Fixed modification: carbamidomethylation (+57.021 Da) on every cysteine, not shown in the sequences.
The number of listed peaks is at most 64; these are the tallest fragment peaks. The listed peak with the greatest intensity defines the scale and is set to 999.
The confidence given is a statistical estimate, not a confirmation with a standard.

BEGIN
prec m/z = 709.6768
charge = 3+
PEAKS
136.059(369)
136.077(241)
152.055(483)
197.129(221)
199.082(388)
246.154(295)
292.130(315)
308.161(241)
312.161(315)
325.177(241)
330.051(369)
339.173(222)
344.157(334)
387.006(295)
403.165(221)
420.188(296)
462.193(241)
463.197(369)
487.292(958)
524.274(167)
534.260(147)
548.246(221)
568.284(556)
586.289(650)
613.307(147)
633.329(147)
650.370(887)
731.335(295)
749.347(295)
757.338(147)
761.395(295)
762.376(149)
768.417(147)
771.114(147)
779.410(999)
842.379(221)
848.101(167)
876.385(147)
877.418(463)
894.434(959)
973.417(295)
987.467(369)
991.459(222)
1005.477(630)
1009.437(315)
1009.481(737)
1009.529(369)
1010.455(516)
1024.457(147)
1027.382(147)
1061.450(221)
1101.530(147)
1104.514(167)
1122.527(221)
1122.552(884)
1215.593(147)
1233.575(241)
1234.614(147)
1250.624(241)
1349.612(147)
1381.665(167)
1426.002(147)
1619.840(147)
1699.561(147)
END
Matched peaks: 246.154 is y2 +AR, 487.292 is y4 +LQ, 650.370 is y5 +Y, 779.410 is y6 +E, 894.434 is y7 +D, 1009.481 is y8 +D, 1122.552 is y9 +L, 1250.624 is y10 +Q, 586.289 is b5, 749.347 is b6 +Y, 877.418 is b7 +Q, 1005.477 is b8 +Q, 1233.575 is b10 +LD, 633.329 is y5-NH3, 761.395 is y6-H2O, 762.376 is y6-NH3, 991.459 is y8-H2O, 1104.514 is y9-H2O, 312.161 is b3-H2O, 568.284 is b5-H2O, 731.335 is b6-H2O, 987.467 is b8-H2O, 1101.530 is b9-NH3, 1215.593 is b10-H2O, 292.130 is QY internal, 344.157 is SQQ internal, 420.188 is QQY internal, 534.260 is EYLQ internal, 136.077 is imm. Y
Peptide matches: {"ELSQQYQQLDDEYLQAR": "99%"}
Modified residues: none
Chemical formula: C91H139N25O34
Monoisotopic mass: 2125.9916 Da
Share of listed intensity explained: 60%
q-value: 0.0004
Protein: PEP-dependent dihydroxyacetone kinase, phosphoryl donor subunit DhaM (dhaM, P37349)
Order not fixed by the main ion series: E1-Q5, L14-Q15, A16-R17

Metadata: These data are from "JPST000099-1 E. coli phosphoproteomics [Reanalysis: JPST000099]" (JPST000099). Species of origin: Escherichia coli. Sample details: extract: phosphopeptide enrichment. Proteins were subjected to digestion with trypsin. The data come from TripleTOF 5600.